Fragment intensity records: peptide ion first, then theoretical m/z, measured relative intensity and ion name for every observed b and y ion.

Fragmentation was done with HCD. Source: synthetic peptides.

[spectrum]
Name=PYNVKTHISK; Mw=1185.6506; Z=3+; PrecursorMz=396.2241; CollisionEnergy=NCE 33
No.  mz  I(rel)  Annotation
1  147.113  69  y1
2  234.145  100  y2
3  242.648  19  y4^2
4  261.123  65  b2
5  293.171  15  y5^2
6  347.229  46  y3
7  352.192  54  b6^2
8  357.219  8  y6^2
9  375.166  82  b3
10  406.753  12  y7^2
11  420.722  25  b7^2
12  463.775  54  y8^2
13  474.235  13  b4
14  477.264  9  b8^2
15  484.288  47  y4
16  545.306  64  y9^2
17  585.336  80  y5
18  602.330  8  b5
19  713.430  69  y6
20  812.499  28  y7
21  840.436  8  b7
22  926.542  13  y8

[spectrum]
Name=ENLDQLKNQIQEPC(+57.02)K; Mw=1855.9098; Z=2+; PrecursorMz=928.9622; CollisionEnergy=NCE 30
No.  mz  I(rel)  Annotation
1  147.113  3  y1
2  244.093  10  b2
3  307.143  11  y2
4  357.177  9  b3
5  404.196  100  y3
6  533.239  12  y4
7  572.793  3  y9^2
8  600.262  8  b5
9  661.297  21  y5
10  693.364  11  y11^2
11  713.346  12  b6
12  750.877  8  y12^2
13  774.381  13  y6
14  807.419  16  y13^2
15  864.441  4  y14^2
16  902.440  8  y7
17  955.484  3  b8
18  1016.483  26  y8
19  1083.543  5  b9
20  1144.578  30  y9
21  1196.627  4  b10
22  1257.662  10  y10
23  1324.686  4  b11
24  1453.728  15  b12
25  1500.748  5  y12

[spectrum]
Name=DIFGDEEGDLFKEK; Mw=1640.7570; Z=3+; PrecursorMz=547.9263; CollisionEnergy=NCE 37
No.  mz  I(rel)  Annotation
1  147.113  87  y1
2  229.118  79  b2
3  276.155  48  y2
4  404.250  70  y3
5  433.208  20  b4
6  551.319  44  y4
7  633.796  44  y11^2
8  664.403  42  y5
9  707.330  35  y12^2
10  836.451  100  y7
11  965.494  49  y8
12  1094.536  27  y9
13  1209.563  27  y10
14  1266.585  24  y11

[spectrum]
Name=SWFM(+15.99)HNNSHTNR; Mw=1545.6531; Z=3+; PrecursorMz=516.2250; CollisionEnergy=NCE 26
No.  mz  I(rel)  Annotation
1  175.119  8  y1
2  274.119  39  b2
3  390.210  11  y3
4  421.187  4  b3
5  421.697  7  y7^2
6  490.226  32  y8^2
7  527.268  8  y4
8  563.744  28  y9^2
9  614.300  7  y5
10  637.278  100  y10^2
11  728.343  4  y6
12  730.318  4  y11^2
13  842.386  7  y7
14  979.445  6  y8

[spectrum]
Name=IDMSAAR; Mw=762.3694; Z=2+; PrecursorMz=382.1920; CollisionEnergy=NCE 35
No.  mz  I(rel)  Annotation
1  175.119  37  y1
2  229.118  17  b2
3  246.156  6  y2
4  317.193  12  y3
5  404.225  45  y4
6  535.266  100  y5
7  589.265  1  b6
8  650.293  91  y6

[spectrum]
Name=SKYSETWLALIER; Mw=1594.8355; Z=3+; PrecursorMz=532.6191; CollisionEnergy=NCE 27
No.  mz  I(rel)  Annotation
1  175.119  6  y1
2  209.126  1  y3^2
3  216.134  7  b2
4  265.668  6  y4^2
5  301.187  2  y5^2
6  304.162  10  y2
7  348.664  1  b6^2
8  357.729  4  y6^2
9  379.198  1  b3
10  417.246  40  y3
11  441.703  6  b7^2
12  450.769  1  y7^2
13  466.230  1  b4
14  498.245  3  b8^2
15  501.293  1  y8^2
16  530.330  50  y4
17  533.764  3  b9^2
18  590.306  1  b10^2
19  595.272  5  b5
20  601.367  100  y5
21  696.320  14  b6
22  714.451  26  y6
23  882.399  29  b7
24  900.530  2  y7
25  995.483  7  b8
26  1066.520  6  b9
27  1179.604  1  b10

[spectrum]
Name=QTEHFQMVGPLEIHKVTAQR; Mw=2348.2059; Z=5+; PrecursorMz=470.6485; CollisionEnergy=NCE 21
No.  mz  I(rel)  Annotation
1  280.500  3  y7^3
2  318.194  14  y8^3
3  322.145  3  b5^2
4  361.209  3  y9^3
5  374.215  3  y3
6  386.175  5  b6^2
7  420.246  20  y7^2
8  431.254  59  y11^3
9  450.261  100  y12^3
10  475.262  11  y4
11  476.788  35  y8^2
12  483.284  39  y13^3
13  526.964  12  y14^3
14  529.740  20  b9^2
15  541.309  45  y9^2
16  574.331  5  y5
17  597.851  25  y10^2
18  643.283  14  b5
19  646.378  19  y11^2
20  674.888  75  y12^2
21  702.426  7  y6
22  724.423  12  y13^2

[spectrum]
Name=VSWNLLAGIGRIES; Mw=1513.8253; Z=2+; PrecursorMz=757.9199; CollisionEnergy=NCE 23
No.  mz  I(rel)  Annotation
1  187.108  4  b2
2  235.092  12  y2
3  348.177  14  y3
4  373.187  2  b3
5  458.267  1  y9^2
6  487.230  13  b4
7  504.278  15  y4
8  561.299  68  y5
9  571.830  1  y11^2
10  584.335  38  b11^2
11  600.314  32  b5
12  640.877  19  b12^2
13  664.870  28  y12^2
14  674.383  15  y6
15  705.399  62  b13^2
16  708.386  4  y13^2
17  713.398  27  b6
18  731.405  100  y7
19  784.435  25  b7
20  802.442  83  y8
21  841.457  8  b8
22  915.526  58  y9
23  954.541  15  b9
24  1011.562  4  b10
25  1028.610  13  y10
26  1142.653  11  y11
27  1167.663  14  b11
28  1280.747  11  b12
29  1328.732  2  y12
30  1415.764  1  y13

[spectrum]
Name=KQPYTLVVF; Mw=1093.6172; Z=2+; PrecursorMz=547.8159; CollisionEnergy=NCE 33
No.  mz  I(rel)  Annotation
1  166.086  95  y1
2  257.161  7  b2
3  265.155  64  y2
4  309.666  2  b5^2
5  364.223  1  y3
6  366.208  5  b6^2
7  415.742  2  b7^2
8  517.277  3  b4
9  618.325  28  b5
10  731.409  100  b6
11  830.477  100  b7
12  929.545  16  b8

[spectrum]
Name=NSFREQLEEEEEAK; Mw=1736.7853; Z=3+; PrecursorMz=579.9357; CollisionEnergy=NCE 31
No.  mz  I(rel)  Annotation
1  147.113  95  y1
2  202.082  21  b2
3  218.150  69  y2
4  347.193  28  y3
5  476.235  34  y4
6  605.278  38  y5
7  634.294  7  b5
8  695.328  23  y11^2
9  734.320  100  y6
10  762.353  58  b6
11  768.862  92  y12^2
12  812.378  55  y13^2
13  863.363  87  y7
14  875.437  59  b7
15  1004.480  7  b8